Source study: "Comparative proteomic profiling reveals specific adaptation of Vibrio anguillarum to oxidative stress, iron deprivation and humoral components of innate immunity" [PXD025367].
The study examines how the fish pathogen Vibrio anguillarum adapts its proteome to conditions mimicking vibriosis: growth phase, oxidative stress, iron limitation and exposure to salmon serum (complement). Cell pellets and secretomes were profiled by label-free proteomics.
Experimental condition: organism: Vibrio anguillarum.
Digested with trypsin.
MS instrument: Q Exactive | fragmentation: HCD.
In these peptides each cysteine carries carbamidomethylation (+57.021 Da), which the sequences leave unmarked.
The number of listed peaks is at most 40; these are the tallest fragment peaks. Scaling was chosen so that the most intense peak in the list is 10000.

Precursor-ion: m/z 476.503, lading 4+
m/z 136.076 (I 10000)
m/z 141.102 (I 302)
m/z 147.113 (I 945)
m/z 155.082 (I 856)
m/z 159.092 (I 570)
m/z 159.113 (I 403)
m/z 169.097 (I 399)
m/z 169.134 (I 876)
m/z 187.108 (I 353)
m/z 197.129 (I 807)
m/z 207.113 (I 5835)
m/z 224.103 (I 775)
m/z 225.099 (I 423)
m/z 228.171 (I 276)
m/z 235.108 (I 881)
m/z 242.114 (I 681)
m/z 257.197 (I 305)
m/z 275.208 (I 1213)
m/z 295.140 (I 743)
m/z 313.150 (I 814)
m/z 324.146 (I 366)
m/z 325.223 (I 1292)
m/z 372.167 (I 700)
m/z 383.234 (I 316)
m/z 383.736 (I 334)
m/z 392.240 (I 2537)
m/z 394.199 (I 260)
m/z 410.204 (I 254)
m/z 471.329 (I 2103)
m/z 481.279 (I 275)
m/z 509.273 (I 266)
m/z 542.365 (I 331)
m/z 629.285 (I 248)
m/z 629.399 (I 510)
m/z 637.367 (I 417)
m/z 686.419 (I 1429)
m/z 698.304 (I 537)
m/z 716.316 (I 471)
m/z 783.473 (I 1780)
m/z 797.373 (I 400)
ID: AYFSHWASVAPGSAPVKK (confidence 0.90)
Theoretical neutral mass: 1901.9788 Da
Share of listed intensity explained: 91%
Backbone bonds with an ion: 8 of 17
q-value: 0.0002
Precursor neutral mass: 1901.983 Da
Ions assigned: 147.113 -> y1; 275.208 -> y2; 471.329 -> y4; 542.365 -> y5; 629.399 -> y6; 686.419 -> y7; 783.473 -> y8; 392.240 -> y8++; 235.108 -> b2; 257.197 -> y2-H2O; 383.234 -> y8-H2O++; 207.113 -> a2; 141.102 -> internal AP-CO; 155.082 -> internal PG; 159.113 -> internal SV-CO; 169.097 -> internal AP; 169.134 -> internal PV-CO; 187.108 -> internal SV; 197.129 -> internal PV; 224.103 -> internal PGS-H2O; 225.099 -> internal SH; 228.171 -> internal VK; 242.114 -> internal PGS; 313.150 -> internal APGS; 324.146 -> internal HW; 325.223 -> internal PVK; 372.167 -> internal FSH; 410.204 -> internal PGSAP; 509.273 -> internal PGSAPV; 136.076 -> Imm-Y; 159.092 -> Imm-W